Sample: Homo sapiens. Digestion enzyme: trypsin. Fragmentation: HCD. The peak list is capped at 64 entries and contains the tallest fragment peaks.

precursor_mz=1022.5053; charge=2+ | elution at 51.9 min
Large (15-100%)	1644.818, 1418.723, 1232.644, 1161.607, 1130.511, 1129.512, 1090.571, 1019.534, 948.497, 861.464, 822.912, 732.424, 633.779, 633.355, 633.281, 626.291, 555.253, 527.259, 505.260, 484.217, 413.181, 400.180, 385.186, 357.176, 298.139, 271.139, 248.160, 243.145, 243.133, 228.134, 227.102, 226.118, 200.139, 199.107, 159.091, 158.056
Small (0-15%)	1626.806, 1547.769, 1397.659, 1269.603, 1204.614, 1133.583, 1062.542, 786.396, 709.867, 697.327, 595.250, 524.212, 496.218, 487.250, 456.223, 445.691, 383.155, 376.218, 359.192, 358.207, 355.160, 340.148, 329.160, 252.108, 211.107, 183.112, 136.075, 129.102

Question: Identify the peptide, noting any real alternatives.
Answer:
#1 [Carbamyl]-NLEPEWAAAASEVKEQTK, probability 0.99

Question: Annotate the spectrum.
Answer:
ion	m/z
b2	271.139
y15	1644.818
internal EP	227.102
internal PEW	413.181
y11	1161.607
internal PEWA	484.217
y12	1232.644
y10	1090.571
b1	158.056
y9	1019.534
y5	633.355
y8	948.497
y13	1418.723
internal PEWAA	555.253
y15^2	822.912
y4	505.260
internal PEWAAA	626.291
internal EP-CO	199.107
b3	400.180
y6	732.424
imm. W	159.091
a2	243.145
y2	248.160
internal LE	243.133
y7	861.464
y3-NH3	359.192
b3-NH3	383.155
y1-H2O	129.102
y4-H2O	487.250
internal WAA	329.160
y3	376.218
y13^2	709.867
y14	1547.769
y15-H2O	1626.806
y3-H2O	358.207